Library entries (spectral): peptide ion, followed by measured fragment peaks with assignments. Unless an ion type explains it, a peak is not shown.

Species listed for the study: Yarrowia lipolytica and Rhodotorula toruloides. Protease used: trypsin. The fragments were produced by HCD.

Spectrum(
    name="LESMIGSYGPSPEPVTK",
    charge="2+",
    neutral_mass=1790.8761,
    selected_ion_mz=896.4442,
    mass=[215.139, 243.135, 312.158, 330.167, 443.200, 444.284, 461.207, 574.291, 670.378, 854.469, 911.486, 1074.560, 1161.581, 1218.605, 1331.680, 1462.719],
    relInt=[9, 12, 11, 24, 15, 28, 13, 10, 25, 35, 58, 23, 27, 100, 32, 11],
    annotation=["a2+", "b2+", "b3-H2O+", "b3+", "b4-H2O+", "y4+", "b4+", "b5+", "y6+", "y8+", "y9+", "y10+", "y11+", "y12+", "y13+", "y14+"]
)
ID confidence: 99%

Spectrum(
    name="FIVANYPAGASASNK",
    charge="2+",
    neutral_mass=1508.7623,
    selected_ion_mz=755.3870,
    mass=[120.080, 129.101, 136.075, 171.112, 186.087, 213.159, 226.120, 233.164, 250.118, 261.159, 278.113, 284.197, 285.155, 348.189, 349.151, 360.228, 384.186, 401.707, 403.269, 419.224, 431.267, 448.220, 483.239, 506.257, 528.282, 545.307, 577.296, 616.802, 625.314, 634.316, 680.377, 691.346, 705.351, 708.372, 746.388, 784.397, 785.374, 802.405, 965.467, 1062.491, 1079.509, 1133.521, 1150.547, 1232.589, 1249.615],
    relInt=[10, 1, 1, 2, 2, 1, 1, 41, 3, 39, 1, 1, 9, 3, 2, 15, 1, 3, 2, 3, 4, 3, 2, 7, 6, 3, 3, 2, 3, 9, 2, 4, 5, 8, 3, 3, 3, 100, 24, 3, 28, 4, 36, 3, 26],
    annotation=["Imm-F", "y1-H2O+", "Imm-Y", "internal-VA", "internal-AN", "internal-IV", "internal-PAG", "a2+", "internal-NY-CO", "b2+", "internal-NY", "internal-IVA", "internal-VAN", "y3+", "internal-ANY", "b3+", "internal-PAGAS", "y9++", "a4+", "y4+", "b4+", "internal-VANY", "y10++", "y5+", "b5-NH3+", "b5+", "y6+", "y13-NH3++", "y13++", "y7+", "a6+", "b6-NH3+", "y8+", "b6+", "precursor-H2O++", "y9-H2O+", "y9-NH3+", "y9+", "y10+", "y11-NH3+", "y11+", "y12-NH3+", "y12+", "b13-NH3+", "b13+"]
)
ID confidence: 99%

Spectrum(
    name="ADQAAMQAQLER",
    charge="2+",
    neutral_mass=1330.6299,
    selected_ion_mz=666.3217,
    mass=[143.081, 159.076, 172.107, 175.118, 187.071, 200.102, 244.092, 260.106, 271.140, 287.135, 297.119, 298.103, 304.161, 315.130, 331.143, 358.173, 368.156, 369.141, 386.167, 402.181, 417.246, 429.207, 439.194, 440.176, 457.204, 545.304, 564.285, 573.287, 588.245, 616.341, 716.300, 726.389, 727.373, 744.400, 787.337, 858.412, 875.439, 929.449, 946.476, 1017.513, 1128.551, 1145.576],
    relInt=[1, 3, 2, 11, 11, 5, 8, 1, 3, 3, 4, 3, 10, 37, 2, 3, 5, 4, 24, 3, 13, 2, 5, 4, 14, 16, 18, 3, 7, 40, 3, 3, 6, 51, 3, 3, 85, 6, 100, 64, 6, 4],
    annotation=["internal-AA", "a2+", "internal-QA-CO", "y1+", "b2+", "internal-QA", "internal-DQ", "internal-MQ", "internal-QAA", "a3+", "b3-H2O+", "b3-NH3+", "y2+", "b3+", "internal-AMQ", "a4+", "b4-H2O+", "b4-NH3+", "b4+", "internal-QAAM", "y3+", "a5+", "b5-H2O+", "b5-NH3+", "b5+", "y4+", "y10-H2O++", "y10++", "b6+", "y5+", "b7+", "y6-H2O+", "y6-NH3+", "y6+", "b8+", "y7-NH3+", "y7+", "y8-NH3+", "y8+", "y9+", "y10-NH3+", "y10+"]
)
ID confidence: 99%

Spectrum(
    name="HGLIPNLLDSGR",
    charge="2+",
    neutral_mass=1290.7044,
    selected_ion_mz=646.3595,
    mass=[110.071, 167.093, 175.119, 195.087, 290.161, 308.172, 319.173, 393.261, 421.256, 434.200, 436.235, 547.286, 553.300, 637.355, 637.848, 745.433, 774.411, 854.434, 871.463, 973.545, 984.546, 1097.629, 1154.649],
    relInt=[20, 1, 2, 21, 10, 28, 13, 12, 44, 2, 3, 1, 1, 14, 2, 1, 2, 2, 100, 8, 22, 17, 27],
    annotation=["Imm-H", "a2+", "y1+", "b2+", "b3-H2O+", "b3+", "y3+", "a4+", "b4+", "y4+", "y8++", "y5+", "internal-PNLLD", "precursor-H2O++", "precursor-NH3++", "b7+", "y7+", "y8-NH3+", "y8+", "b9+", "y9+", "y10+", "y11+"]
)
ID confidence: 99%